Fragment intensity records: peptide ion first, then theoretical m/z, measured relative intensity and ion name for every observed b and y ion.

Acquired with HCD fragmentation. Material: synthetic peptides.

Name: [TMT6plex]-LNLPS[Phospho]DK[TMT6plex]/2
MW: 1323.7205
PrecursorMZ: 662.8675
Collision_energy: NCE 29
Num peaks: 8
343.25 44 b1
376.28 100 y1
457.30 44 b2
491.30 29 y2
570.38 90 b3
755.35 7 y4
949.46 9 b6
982.48 6 y6

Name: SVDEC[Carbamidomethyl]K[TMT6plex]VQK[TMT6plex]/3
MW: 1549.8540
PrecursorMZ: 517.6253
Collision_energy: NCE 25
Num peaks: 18
187.11 21 b2
252.67 2 y2++
302.13 10 b3
302.21 3 y3++
376.28 29 y1
431.18 3 b4
474.74 15 b6++
480.83 23 y4++
504.33 55 y2
524.27 10 b7++
560.85 34 y5++
588.30 3 b8++
591.21 1 b5
603.40 22 y3
625.37 20 y6++
682.88 100 y7++
948.47 3 b6
1047.53 2 b7

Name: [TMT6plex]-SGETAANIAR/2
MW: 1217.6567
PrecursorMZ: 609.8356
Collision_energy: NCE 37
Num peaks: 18
175.12 79 y1
246.16 8 y2
317.20 14 b1
359.24 5 y3
374.22 4 b2
473.28 6 y4
503.27 20 b3
544.32 9 y5
604.31 19 b4
615.36 13 y6
675.35 36 b5
716.40 27 y7
746.39 46 b6
845.45 5 y8
860.43 100 b7
902.47 25 y9
973.52 23 b8
1044.55 27 b9